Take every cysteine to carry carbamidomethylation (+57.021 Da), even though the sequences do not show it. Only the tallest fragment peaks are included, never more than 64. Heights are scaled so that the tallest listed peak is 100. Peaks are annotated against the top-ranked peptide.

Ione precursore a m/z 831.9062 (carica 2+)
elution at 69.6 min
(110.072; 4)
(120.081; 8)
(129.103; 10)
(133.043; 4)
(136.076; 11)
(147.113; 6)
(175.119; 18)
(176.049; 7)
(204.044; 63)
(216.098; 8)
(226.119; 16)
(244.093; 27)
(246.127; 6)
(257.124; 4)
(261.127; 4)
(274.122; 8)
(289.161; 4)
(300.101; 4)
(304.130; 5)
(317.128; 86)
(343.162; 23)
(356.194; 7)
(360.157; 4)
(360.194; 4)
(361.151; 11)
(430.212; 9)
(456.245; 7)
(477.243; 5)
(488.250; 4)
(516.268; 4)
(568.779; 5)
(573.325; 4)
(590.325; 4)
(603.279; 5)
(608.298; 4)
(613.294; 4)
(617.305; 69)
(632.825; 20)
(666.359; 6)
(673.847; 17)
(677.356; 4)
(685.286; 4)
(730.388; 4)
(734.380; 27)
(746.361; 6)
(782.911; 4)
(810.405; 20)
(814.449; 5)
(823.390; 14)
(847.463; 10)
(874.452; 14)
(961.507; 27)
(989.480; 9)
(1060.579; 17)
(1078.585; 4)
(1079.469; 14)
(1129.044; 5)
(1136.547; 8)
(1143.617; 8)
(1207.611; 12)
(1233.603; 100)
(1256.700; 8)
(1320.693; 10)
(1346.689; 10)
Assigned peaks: imm. H = 110.072 | imm. F = 120.081 | imm. C(cam) = 133.043 | y1 = 175.119 | a1 = 176.049 | b1 = 204.044 | b2 = 317.128 | internal PFD = 360.157 | b3 = 430.212 | internal PFDK = 488.250 | y4 = 516.268 | y9++ = 568.779 | y10-H2O++ = 608.298 | y11++ = 673.847 | y12++ = 730.388 | y6 = 746.361 | precursor-NH3++ = 823.390 | y7 = 874.452 | y8 = 989.480 | y9 = 1136.547 | y10 = 1233.603 | y11 = 1346.689
Candidates: {"[Carbamyl]-CILPFDKETGFHR": "98%"}
PTMs: carbamylation on the N-terminus | Elemental formula: C74H111N21O21S | Calculated monoisotopic mass: 1661.7984 Da | Mass error: -0.3 ppm | Taxon: Homo sapiens | Residues whose order the peaks leave open: E8-T9, G10-H12
Likely co-fragmented peptide: NEVLM[Oxidation]VNIGSLSTGGR/2 at m/z 831.93, with b2 = 244.093 | y3 = 289.161 | b3 = 343.162 | b4 = 456.245 | y5 = 477.243 | y6 = 590.325 | b5 = 603.279 | y7 = 677.356 | y8 = 734.380 | y9 = 847.463 | y10 = 961.507 | y11 = 1060.579 | y12 = 1207.611 | y13 = 1320.693

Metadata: Sample species: Homo sapiens. Conditions of this sample: material: bladder tissue; method: LC-MS/MS, Q Exactive HF. The proteins had been digested by trypsin. Fragmentation | HCD.